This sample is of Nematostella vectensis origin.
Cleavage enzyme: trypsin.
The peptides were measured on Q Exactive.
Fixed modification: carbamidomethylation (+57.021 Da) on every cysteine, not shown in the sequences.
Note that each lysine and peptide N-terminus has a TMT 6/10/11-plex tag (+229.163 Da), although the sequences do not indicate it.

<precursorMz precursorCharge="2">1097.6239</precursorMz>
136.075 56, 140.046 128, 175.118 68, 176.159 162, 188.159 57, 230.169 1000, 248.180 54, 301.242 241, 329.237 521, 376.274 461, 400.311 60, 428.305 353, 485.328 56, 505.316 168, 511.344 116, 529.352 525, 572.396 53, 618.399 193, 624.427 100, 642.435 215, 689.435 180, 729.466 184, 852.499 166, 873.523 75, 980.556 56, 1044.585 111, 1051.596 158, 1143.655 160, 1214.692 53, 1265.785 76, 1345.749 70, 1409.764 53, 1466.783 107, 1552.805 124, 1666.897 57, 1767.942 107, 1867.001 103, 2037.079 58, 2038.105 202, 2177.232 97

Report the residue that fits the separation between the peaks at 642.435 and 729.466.
With a residue mass of 87.032, serine (S) matches the gap of 87.031.

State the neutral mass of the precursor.
Multiplying (m/z − 1.00728) by 2 gives a neutral mass of 2193.233 Da.

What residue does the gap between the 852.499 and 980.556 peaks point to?
The distance between the peaks is 128.057, which fits the residue mass of glutamine (Q), 128.059.

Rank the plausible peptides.
VVTISGSGNVAQYALEK 99%

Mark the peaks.
376.27 (y1) | 505.32 (y2) | 618.40 (y3) | 689.44 (y4) | 852.50 (y5) | 980.56 (y6) | 1051.60 (y7) | 1552.81 (y13) | 329.24 (b1) | 428.31 (b2) | 529.35 (b3) | 642.44 (b4) | 729.47 (b5) | 873.52 (b7) | 1044.59 (b9) | 1143.66 (b10) | 1214.69 (b11) | 511.34 (b3-H2O) | 624.43 (b4-H2O) | 301.24 (a1) | 400.31 (a2) | 136.08 (immonium Y) | 230.17 (cleaved tag)

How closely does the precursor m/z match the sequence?
The error is -3.6 ppm, given a calculated m/z of 1097.6278.

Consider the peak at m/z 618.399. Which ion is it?
The peak at m/z 618.399 is the ion y3, which here means the last 3 residues (LEK), charge 1+.

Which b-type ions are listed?
b1, b2, b3, b4, b5, b7, b9, b10 and b11.